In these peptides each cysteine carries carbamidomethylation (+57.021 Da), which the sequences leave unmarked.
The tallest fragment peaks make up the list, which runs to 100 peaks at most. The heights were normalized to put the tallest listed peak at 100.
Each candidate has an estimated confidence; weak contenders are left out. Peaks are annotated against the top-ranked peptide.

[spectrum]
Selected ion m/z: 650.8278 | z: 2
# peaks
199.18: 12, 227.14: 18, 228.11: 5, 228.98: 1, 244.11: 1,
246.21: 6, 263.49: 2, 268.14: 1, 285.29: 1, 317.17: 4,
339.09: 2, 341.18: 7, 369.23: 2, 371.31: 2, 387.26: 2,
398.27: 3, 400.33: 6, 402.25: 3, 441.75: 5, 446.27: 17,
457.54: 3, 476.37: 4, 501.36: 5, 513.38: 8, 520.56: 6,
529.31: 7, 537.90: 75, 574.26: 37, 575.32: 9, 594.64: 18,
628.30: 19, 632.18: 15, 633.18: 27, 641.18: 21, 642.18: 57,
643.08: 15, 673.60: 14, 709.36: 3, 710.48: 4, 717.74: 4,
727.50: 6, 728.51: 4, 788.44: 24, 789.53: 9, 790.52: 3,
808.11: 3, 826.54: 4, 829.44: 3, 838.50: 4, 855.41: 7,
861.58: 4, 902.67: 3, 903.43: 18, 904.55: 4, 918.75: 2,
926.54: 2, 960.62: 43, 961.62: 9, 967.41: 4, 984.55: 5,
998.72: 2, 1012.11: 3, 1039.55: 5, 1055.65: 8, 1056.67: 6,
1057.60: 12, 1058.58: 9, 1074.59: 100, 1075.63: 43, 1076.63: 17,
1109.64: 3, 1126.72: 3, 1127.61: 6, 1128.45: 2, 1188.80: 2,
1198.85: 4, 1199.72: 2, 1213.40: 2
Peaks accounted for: 246.21: y2+ +AR, 317.17: y3+ +A, 446.27: y4+ +E, 574.26: y5+ +Q, 673.60: y6+ +V, 788.44: y7+ +D, 903.43: y8+ +D, 960.62: y9+ +G, 1074.59: y10+ +N, 537.90: y10++, 594.64: y11++ +I, 227.14: b2+ +II, 341.18: b3+ +N, 398.27: b4+ +G, 513.38: b5+ +D, 628.30: b6+ +D, 727.50: b7+ +V, 855.41: b8+ +Q, 984.55: b9+ +E, 1055.65: b10+ +A, 1126.72: b11+ +A, 1057.60: y10-NH3+, 709.36: b7-H2O+, 710.48: b7-NH3+, 838.50: b8-NH3+, 967.41: b9-NH3+, 1109.64: b11-NH3+, 199.18: a2+, 642.18: precursor-H2O++, 575.32: y5+ M+1, 789.53: y7+ M+1, 904.55: y8+ M+1, 961.62: y9+ M+1, 1056.67: b10+ M+1, 1058.58: y10-NH3+ M+1, 1075.63: y10+ M+1
Hits:
1. IINGDDVQEAAR - high
Modified residues: none
Formula: C53H89N17O21
Bond coverage: 11 of 11
From protein: Glucose-1-phosphate adenylyltransferase (D5086_0000000350, A0A4V6XXA4)
Neutral mass: 1299.641 Da

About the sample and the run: Sample: Populus tremula x Populus alba. Sample details: strain: INRA 717-1B4; material: leaf; extract: chitin bead affinity pull-down, SDS-PAGE gel slice in-gel tryptic digest. Proteins were digested with trypsin. MS/MS acquired on LTQ Orbitrap Velos. Fragments were measured at unit resolution, so match them within 0.5 m/z.